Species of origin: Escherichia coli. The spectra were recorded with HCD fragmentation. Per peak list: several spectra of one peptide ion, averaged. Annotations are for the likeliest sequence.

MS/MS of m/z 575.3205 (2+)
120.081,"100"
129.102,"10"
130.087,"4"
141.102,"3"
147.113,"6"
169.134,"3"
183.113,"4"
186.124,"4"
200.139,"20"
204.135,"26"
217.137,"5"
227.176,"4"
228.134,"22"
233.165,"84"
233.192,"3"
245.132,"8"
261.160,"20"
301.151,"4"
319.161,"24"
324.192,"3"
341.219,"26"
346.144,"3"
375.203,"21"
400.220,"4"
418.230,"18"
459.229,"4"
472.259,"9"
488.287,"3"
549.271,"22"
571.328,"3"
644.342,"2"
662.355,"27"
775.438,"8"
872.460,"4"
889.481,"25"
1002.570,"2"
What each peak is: y1 +K = 147.113 | y2 +G = 204.135 | y3 +D = 319.161 | y4 +V = 418.230 | y5 +M = 549.271 | y6 +L = 662.355 | y7 +I = 775.438 | y8 +N = 889.481 | b2 +[Methyl]-FV = 261.160 | b3 +N = 375.203 | b4 +I = 488.287 | y1-H2O = 129.102 | y1-NH3 = 130.087 | y2-H2O = 186.124 | y3-H2O = 301.151 | y4-H2O = 400.220 | y6-H2O = 644.342 | y8-NH3 = 872.460 | a2 = 233.165 | internal-NI-CO = 200.139 | internal-LM-CO = 217.137 | internal-IL = 227.176 | internal-NI = 228.134 | internal-LM = 245.132 | internal-NIL = 341.219 | internal-MVD = 346.144 | internal-LMVD = 459.229 | internal-NILM = 472.259 | imm(F) = 120.081
ID: [Methyl]-FVNILMVDGK (confident)
PTMs: methylation on the N-terminus
Monoisotopic mass: 1148.6264 Da
Matched intensity: 96%
Cleavages seen: 8 of 9
Taxon: Escherichia coli
Order not fixed by the main ion series: F1-V2